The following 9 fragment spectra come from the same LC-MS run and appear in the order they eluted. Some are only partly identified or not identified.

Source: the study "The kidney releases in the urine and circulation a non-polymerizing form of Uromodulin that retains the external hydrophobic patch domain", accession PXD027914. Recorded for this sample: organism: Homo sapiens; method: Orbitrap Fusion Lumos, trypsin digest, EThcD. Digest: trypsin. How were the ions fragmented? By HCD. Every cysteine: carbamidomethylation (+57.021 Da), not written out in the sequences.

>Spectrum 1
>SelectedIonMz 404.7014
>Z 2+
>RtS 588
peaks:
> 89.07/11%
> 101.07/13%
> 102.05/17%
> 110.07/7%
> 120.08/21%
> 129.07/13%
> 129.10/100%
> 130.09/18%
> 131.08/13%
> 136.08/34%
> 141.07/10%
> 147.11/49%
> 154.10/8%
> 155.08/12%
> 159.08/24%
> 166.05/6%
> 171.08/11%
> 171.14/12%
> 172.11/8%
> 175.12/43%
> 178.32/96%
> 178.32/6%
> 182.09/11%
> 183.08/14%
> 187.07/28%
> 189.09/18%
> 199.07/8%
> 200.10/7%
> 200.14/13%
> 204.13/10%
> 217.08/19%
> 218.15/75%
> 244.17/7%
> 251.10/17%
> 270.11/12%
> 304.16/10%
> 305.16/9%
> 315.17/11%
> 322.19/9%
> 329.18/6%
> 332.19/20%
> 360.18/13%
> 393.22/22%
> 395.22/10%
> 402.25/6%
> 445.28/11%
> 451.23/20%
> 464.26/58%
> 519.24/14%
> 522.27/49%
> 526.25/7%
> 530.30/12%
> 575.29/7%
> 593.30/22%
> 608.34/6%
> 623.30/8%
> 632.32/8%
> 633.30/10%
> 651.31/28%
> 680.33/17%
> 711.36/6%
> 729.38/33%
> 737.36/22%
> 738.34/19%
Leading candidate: AGSEAAFR
ID confidence: 0.99
Explained intensity: 23%; Bond coverage: 7 of 7
Assigned peaks:
- y1+, 175.12
- y2+, 322.19
- y3+, 393.22
- y4+, 464.26
- y5+, 593.30
- y6+, 680.33
- y7+, 737.36
- b2+, 129.07
- y2-NH3+, 305.16
- y5-H2O+, 575.29
- y7-H2O++, 360.18
- a2+, 101.07
- imm E, 102.05
- imm F, 120.08
Likely interfering peptide: ASEAFER [z=2] - b2+ 159.08, y2+ 304.16, y3+ 451.23, y4+ 522.27, y5+ 651.31, y6+ 738.34

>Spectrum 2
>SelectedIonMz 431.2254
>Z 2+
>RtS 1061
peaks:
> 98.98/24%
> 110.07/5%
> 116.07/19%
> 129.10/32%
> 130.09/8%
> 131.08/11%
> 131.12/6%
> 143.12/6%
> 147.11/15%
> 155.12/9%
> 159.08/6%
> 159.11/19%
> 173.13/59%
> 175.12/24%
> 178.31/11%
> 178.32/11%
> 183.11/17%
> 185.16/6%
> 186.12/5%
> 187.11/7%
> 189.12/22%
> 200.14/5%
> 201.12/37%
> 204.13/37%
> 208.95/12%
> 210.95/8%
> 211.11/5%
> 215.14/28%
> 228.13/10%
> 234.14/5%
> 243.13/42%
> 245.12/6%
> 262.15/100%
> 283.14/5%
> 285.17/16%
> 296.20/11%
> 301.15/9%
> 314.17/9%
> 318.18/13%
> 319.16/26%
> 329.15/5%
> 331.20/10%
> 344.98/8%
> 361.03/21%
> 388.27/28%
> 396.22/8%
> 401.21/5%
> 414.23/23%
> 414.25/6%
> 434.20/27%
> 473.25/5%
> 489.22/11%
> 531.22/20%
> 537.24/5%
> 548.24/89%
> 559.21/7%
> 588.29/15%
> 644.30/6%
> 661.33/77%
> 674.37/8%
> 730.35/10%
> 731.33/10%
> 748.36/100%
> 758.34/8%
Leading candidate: LSLNGDSR
ID confidence: 0.95
Explained intensity: 50%; Bond coverage: 6 of 7
Assigned peaks:
- y1+, 175.12
- y2+, 262.15
- y4+, 434.20
- y5+, 548.24
- y6+, 661.33
- y7+, 748.36
- b2+, 201.12
- y2-NH3+, 245.12
- y5-NH3+, 531.22
- y6-NH3+, 644.30
- y7-H2O+, 730.35
- y7-NH3+, 731.33
- b2-H2O+, 183.11
- b3-H2O+, 296.20
- a2+, 173.13
- int LN-CO, 200.14
- int LN, 228.13

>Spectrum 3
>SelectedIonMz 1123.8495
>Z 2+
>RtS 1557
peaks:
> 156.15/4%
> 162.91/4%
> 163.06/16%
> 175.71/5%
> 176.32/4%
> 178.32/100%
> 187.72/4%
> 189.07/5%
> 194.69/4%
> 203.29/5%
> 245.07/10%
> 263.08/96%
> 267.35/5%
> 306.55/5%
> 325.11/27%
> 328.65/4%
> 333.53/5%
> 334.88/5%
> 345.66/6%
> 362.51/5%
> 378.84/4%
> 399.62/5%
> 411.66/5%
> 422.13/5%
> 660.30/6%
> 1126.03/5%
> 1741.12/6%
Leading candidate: no confident match

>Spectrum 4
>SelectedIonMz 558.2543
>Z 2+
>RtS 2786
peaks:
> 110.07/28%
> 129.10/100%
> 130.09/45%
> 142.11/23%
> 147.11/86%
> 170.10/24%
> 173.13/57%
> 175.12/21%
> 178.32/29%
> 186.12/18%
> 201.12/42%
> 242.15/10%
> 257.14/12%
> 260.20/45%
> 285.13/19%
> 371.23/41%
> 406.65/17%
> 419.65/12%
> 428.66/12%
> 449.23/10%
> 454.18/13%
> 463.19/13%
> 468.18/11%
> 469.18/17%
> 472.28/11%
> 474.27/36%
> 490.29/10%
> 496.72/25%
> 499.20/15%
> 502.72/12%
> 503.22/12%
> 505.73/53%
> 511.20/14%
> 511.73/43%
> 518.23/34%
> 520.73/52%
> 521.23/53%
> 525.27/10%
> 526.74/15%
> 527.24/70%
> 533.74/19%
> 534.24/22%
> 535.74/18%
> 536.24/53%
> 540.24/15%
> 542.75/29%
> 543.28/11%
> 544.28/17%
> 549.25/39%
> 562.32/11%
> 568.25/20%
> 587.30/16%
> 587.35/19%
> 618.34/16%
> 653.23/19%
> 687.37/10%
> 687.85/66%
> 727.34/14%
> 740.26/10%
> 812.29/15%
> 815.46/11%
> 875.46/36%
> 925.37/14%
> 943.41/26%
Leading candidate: ATSEEFEFR
ID confidence: 0.45
Assigned peaks:
- y1+, 175.12
- y5+, 727.34
- y7+, 943.41
- p-H2O++, 549.25

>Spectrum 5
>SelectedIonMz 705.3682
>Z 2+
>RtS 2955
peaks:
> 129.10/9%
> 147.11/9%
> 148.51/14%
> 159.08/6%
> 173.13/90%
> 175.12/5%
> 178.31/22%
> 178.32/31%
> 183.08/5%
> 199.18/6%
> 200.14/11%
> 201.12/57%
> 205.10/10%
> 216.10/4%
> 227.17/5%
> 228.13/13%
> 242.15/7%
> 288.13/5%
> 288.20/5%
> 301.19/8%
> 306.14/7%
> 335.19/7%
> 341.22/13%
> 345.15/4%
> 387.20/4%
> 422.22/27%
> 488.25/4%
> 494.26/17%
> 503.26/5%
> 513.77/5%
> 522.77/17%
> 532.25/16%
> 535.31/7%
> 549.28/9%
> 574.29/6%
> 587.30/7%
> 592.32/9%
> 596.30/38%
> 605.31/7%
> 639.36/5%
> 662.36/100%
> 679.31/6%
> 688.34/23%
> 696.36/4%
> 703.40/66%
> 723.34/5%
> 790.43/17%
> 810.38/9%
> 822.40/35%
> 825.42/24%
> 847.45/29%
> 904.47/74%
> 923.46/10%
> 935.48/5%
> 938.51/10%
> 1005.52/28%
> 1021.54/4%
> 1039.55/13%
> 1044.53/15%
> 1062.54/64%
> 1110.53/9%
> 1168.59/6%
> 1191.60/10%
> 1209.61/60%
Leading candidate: TVFGTGGSPAISSTK
ID confidence: 0.98
Explained intensity: 60%; Bond coverage: 11 of 14
Assigned peaks:
- y1+, 147.11
- y3+, 335.19
- y4+, 422.22
- y5+, 535.31
- y7+, 703.40
- y8+, 790.43
- y9+, 847.45
- y10+, 904.47
- y11+, 1005.52
- y11++, 503.26
- y12+, 1062.54
- y13+, 1209.61
- y13++, 605.31
- b2+, 201.12
- y1-H2O+, 129.10
- y11-H2O++, 494.26
- y12-H2O+, 1044.53
- y12-H2O++, 522.77
- y13-H2O+, 1191.60
- y13-H2O++, 596.30
- b4-H2O+, 387.20
- b5-H2O+, 488.25
- a2+, 173.13
- p-H2O++, 696.36
- int GT, 159.08
- int FG, 205.10
- int GTG, 216.10
- int FGT-H2O, 288.13
- int FGT, 306.14

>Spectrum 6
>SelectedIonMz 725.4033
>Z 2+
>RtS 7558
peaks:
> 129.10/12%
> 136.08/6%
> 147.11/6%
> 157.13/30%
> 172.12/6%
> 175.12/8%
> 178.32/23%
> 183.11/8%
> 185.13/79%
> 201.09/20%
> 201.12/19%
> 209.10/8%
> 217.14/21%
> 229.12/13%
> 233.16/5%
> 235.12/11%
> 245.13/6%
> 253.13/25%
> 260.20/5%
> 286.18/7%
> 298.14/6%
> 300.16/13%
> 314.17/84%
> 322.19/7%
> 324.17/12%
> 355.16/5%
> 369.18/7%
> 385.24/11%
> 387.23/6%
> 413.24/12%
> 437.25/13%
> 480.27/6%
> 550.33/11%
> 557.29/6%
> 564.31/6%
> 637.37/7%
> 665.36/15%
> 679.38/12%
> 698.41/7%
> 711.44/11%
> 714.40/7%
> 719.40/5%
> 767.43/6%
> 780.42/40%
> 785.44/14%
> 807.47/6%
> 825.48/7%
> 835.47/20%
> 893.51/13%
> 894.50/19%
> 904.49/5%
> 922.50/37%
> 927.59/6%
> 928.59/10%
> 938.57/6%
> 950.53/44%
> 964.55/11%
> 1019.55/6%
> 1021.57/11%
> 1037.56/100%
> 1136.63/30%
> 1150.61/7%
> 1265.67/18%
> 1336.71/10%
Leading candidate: none found

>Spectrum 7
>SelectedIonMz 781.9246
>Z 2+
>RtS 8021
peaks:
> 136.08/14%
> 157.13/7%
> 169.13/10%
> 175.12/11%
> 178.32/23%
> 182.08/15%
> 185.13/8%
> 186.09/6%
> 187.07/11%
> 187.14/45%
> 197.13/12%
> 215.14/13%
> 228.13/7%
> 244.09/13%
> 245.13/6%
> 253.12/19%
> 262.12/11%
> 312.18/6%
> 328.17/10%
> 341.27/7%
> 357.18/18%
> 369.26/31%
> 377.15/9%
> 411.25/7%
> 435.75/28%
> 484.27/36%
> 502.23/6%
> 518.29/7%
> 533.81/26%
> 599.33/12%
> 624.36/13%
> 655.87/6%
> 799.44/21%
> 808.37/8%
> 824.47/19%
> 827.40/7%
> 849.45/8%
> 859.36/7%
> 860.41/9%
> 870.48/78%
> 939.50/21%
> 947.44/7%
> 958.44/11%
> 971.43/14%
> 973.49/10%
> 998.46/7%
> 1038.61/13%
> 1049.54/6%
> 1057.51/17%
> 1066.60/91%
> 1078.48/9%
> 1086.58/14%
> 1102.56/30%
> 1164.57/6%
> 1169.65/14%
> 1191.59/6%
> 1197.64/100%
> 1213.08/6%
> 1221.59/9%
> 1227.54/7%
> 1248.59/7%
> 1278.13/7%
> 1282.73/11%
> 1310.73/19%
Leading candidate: none found
Some peaks fit a peptide that may have been co-isolated: TLNELLNDDAGRQQLNDIYDSLNVVHR [z=4] - y1+ 175.12, b2+ 215.14, y2+ 312.18, y3+ 411.25, y5+ 624.36, y7+ 824.47, y8+ 939.50, y9+ 1102.56

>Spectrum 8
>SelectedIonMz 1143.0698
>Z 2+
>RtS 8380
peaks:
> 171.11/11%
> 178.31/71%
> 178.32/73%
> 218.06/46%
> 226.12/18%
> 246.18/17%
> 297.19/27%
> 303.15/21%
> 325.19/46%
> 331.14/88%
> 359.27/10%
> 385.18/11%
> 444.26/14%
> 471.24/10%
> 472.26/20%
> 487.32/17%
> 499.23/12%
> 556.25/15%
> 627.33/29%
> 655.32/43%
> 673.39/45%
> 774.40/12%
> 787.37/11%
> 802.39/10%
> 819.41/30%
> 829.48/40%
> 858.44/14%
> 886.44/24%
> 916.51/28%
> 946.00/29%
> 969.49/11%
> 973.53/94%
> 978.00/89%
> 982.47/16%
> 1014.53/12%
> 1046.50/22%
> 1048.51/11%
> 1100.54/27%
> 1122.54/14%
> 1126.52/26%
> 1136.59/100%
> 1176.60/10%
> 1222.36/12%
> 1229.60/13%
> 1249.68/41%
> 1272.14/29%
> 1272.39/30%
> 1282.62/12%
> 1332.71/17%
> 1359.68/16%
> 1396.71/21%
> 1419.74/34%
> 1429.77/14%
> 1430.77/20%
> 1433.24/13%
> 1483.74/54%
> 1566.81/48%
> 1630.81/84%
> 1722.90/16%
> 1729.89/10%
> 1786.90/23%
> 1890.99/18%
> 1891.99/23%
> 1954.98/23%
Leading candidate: none found

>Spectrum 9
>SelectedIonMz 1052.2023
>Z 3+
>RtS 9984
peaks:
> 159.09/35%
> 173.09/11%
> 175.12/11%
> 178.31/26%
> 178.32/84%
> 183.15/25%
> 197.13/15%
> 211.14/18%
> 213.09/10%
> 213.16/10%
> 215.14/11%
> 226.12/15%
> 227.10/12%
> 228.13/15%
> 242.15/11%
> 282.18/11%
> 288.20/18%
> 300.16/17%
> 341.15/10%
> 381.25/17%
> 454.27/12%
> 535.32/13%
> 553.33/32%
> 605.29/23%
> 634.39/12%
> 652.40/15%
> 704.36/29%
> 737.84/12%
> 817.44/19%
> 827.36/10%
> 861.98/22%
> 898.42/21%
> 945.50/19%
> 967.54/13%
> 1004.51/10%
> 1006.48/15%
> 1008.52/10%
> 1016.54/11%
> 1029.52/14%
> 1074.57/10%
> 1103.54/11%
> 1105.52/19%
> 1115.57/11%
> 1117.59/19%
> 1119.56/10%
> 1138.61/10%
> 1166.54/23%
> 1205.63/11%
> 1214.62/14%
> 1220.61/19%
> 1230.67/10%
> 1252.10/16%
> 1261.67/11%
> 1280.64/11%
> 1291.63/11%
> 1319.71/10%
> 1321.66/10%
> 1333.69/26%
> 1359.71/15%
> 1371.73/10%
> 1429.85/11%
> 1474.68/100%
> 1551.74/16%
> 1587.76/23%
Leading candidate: ATPIAVVPFGWQGGSVLPDDMAQIVSDDLR
ID confidence: 0.90
Explained intensity: 40%; Bond coverage: 13 of 29
Assigned peaks:
- y1+, 175.12
- y2+, 288.20
- y5+, 605.29
- y6+, 704.36
- y7+, 817.44
- y8+, 945.50
- y9+, 1016.54
- y13+, 1474.68
- y13++, 737.84
- y14+, 1587.76
- y23++, 1252.10
- b2+, 173.09
- b5+, 454.27
- b6+, 553.33
- b7+, 652.40
- b6-H2O+, 535.32
- b7-H2O+, 634.39
- a3+, 242.15
- int PIA, 282.18
- int PIAV, 381.25
- imm W, 159.09